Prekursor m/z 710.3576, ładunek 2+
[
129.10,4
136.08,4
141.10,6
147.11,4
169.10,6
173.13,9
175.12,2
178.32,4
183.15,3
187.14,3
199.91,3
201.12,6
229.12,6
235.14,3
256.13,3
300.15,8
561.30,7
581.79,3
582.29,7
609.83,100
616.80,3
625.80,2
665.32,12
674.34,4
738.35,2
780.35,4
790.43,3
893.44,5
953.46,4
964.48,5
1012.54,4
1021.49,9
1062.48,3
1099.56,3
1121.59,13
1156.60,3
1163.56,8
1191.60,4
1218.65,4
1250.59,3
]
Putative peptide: VEAVQIDPTEYR [99%]
Formula: C62H98N16O22
Theoretical neutral mass: 1418.7042 Da
Explained intensity: 21%
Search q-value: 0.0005
Order taken from the database: V1-E2, P8-Y11
Peak annotations: imm. Y 136.08, y1 175.12, a2 201.12, b2 229.12, b3 300.15, y5 665.32, y6 780.35, y7 893.44, y8 1021.49, y10 1191.60

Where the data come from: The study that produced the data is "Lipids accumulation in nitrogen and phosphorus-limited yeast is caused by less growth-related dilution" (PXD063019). Species listed for the study: Yarrowia lipolytica and Rhodotorula toruloides. Protease: trypsin. Dissociation method: HCD.